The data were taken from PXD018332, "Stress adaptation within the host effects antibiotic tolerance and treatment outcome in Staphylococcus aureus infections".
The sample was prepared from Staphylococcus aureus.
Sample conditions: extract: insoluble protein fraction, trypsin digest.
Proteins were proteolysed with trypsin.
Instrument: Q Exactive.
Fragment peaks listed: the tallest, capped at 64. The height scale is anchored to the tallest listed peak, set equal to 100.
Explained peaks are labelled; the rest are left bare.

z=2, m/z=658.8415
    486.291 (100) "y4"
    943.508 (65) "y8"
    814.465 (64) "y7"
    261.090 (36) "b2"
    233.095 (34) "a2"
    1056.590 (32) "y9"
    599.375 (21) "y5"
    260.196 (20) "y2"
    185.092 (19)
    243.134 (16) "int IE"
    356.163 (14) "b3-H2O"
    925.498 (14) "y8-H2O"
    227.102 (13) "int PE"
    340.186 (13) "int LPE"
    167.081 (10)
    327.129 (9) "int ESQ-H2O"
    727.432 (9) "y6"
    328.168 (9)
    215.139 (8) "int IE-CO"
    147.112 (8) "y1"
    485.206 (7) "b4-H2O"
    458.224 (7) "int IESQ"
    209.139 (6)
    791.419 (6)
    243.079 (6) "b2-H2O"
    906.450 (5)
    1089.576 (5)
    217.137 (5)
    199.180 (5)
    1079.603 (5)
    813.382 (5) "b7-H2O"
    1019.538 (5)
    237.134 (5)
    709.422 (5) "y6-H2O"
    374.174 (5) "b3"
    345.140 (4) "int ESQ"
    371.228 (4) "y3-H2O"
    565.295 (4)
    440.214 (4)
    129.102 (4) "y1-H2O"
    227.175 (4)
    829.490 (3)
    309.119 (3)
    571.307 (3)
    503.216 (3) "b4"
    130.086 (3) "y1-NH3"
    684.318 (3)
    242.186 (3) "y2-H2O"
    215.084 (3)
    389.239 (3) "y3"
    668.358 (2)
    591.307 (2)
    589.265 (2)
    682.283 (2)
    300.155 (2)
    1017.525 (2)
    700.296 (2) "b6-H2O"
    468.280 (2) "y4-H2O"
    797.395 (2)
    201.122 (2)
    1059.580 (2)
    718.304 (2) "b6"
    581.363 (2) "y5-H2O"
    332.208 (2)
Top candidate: EMIESQLPEIK (prob. 99%)
Mods: none; Elemental formula: C57H97N13O20S; Error: -0.7 ppm; Backbone bonds with an ion: 9 of 10; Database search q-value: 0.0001; Neutral mass: 1315.668 Da